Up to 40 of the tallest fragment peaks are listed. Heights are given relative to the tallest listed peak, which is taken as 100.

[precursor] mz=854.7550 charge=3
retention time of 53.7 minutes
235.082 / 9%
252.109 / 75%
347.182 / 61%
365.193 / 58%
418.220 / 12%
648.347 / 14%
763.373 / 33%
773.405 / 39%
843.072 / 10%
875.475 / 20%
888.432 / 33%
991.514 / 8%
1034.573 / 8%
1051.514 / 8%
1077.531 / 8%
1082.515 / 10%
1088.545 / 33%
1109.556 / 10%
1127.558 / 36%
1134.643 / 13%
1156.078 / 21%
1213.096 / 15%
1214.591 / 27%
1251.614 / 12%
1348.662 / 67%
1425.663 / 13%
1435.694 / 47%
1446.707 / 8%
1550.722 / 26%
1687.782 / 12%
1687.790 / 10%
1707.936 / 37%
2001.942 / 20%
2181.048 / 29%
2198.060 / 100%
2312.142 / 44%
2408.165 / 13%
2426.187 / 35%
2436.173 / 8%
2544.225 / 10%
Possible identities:
1. HNIPVSINHDSPYSIDQNLWGR, 99%
Modified residues: none
Precursor mass error: +0.8 ppm
Matched intensity: 75%
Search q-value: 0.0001
Protein match: Argininosuccinate synthase (argG, P63644)
Location: 160-181
Order not shown by the fragments: P4-V5, I7-N8, S14-I15, Q17-L19, W20-R22
Interpreted peaks:
2198.06: y19
252.11: b2
1348.66: y11
347.18: b3-H2O
365.19: b3
1435.69: y12
773.41: y6
1127.56: b10
1088.55: y9
888.43: y7
2181.05: y19-NH3
1214.59: b11
1550.72: y13
1156.08: y20++
2001.94: y17
875.48: b8
1213.10: y21++
648.35: b6
2408.17: y21-NH3
1251.61: y10
1687.78: y14
418.22: y3
1109.56: b10-H2O
235.08: b2-NH3

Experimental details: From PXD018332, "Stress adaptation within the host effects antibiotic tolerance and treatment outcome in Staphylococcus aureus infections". Sample: Staphylococcus aureus. The study asks how host-mediated stress (acidic pH, neutrophils, murine abscesses) and antibiotic treatment promote antibiotic-tolerant persisters in Staphylococcus aureus. Proteomics of insoluble protein fractions was used to link protein aggregation with dormancy and regrowth. Conditions of this sample: extract: insoluble protein fraction, trypsin digest. The proteins underwent trypsin digestion. Recorded on Q Exactive.